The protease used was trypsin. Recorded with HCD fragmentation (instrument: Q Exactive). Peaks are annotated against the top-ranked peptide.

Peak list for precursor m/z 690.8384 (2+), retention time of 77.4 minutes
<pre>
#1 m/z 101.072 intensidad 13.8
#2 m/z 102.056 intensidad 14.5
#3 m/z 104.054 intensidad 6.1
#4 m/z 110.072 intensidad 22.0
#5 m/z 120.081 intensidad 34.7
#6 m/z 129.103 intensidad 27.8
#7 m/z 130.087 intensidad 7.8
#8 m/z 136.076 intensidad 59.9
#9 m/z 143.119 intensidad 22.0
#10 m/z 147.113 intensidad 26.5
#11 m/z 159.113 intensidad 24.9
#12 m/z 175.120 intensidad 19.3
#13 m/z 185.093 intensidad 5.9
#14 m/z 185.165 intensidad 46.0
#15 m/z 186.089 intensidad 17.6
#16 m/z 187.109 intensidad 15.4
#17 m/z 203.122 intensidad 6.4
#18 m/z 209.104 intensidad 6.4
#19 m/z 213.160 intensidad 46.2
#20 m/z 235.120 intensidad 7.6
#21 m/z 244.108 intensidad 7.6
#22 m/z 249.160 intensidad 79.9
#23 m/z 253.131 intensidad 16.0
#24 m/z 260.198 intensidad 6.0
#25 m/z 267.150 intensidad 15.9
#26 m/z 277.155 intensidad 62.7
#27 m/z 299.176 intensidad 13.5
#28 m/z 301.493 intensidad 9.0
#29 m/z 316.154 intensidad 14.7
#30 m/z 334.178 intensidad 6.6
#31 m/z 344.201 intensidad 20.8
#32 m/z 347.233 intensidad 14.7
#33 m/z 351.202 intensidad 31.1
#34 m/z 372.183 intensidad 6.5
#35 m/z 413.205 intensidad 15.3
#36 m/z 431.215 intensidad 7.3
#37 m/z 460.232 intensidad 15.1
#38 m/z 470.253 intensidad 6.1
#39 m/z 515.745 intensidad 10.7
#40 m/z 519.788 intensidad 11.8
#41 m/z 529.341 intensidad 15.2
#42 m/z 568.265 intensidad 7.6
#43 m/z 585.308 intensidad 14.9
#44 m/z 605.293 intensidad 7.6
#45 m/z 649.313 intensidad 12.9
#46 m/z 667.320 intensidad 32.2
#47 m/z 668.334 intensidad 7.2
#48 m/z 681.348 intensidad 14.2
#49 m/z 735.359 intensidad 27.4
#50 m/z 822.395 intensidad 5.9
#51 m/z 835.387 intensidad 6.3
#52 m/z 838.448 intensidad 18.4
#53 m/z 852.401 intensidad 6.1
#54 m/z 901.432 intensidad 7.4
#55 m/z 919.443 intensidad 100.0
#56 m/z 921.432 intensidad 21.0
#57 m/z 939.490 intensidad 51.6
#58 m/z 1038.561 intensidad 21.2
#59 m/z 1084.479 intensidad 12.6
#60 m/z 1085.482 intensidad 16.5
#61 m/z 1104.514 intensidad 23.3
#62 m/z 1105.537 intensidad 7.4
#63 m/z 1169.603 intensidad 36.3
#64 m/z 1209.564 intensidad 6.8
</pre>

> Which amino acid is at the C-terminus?
H, that is, histidine.

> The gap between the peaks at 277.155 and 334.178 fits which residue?
Gap: 57.023 | Match: glycine (G) | Residue mass: 57.021

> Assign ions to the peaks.
253.13,y2 +PH
735.36,y6
822.40,y7 +S
919.44,y8 +P
460.23,y8^2+
1104.51,y10 +GQ
277.16,b2 +YL
334.18,b3 +G
235.12,y2-18
901.43,y8-18
515.75,y9-17^2+
249.16,a2
667.32,int PSPFTH
101.07,imm(Q)
110.07,imm(H)
120.08,imm(F)
136.08,imm(Y)

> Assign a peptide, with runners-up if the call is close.
YLGQPSPFTHPH, 0.99